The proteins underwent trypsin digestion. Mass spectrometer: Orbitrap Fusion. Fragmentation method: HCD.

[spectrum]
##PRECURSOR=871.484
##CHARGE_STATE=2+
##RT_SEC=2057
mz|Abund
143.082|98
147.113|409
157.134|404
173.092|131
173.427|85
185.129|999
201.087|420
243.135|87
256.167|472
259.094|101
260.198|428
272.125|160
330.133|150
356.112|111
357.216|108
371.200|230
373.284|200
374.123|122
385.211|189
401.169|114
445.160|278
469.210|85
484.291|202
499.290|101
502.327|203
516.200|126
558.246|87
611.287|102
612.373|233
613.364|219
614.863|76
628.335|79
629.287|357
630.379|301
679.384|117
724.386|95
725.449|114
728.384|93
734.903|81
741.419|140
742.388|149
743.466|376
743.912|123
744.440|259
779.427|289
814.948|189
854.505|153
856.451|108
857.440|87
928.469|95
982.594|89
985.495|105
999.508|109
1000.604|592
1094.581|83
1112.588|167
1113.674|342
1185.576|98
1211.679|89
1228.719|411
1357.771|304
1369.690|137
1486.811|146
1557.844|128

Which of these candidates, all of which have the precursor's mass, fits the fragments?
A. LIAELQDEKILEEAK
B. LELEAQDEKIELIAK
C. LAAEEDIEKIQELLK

The answer is C.

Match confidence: high, 99%
Peak labels:
143.082  internal AA
147.113  y1
157.134  a2
173.092  internal AE-CO
185.129  b2
201.087  internal AE
243.135  internal IE
256.167  b3
259.094  internal EE
260.198  y2
272.125  internal AAE
330.133  internal AEE
356.112  internal EED-H2O
357.216  a4
373.284  y3
374.123  internal EED
385.211  b4
401.169  internal AAEE
445.160  internal AEED
499.290  internal EKIQ
502.327  y4
612.373  y5-H2O
613.364  y5-NH3
614.863  y10^2+
629.287  b6
630.379  y5
679.384  y11^2+
725.449  y6-H2O
734.903  y12-H2O^2+
743.466  y6
743.912  y12^2+
779.427  y13^2+
814.948  y14^2+
982.594  y8-H2O
999.508  b9
1000.604  y8
1094.581  b10-H2O
1112.588  b10
1113.674  y9
1211.679  y10-NH3
1228.719  y10
1357.771  y11
1369.690  b12
1486.811  y12
1557.844  y13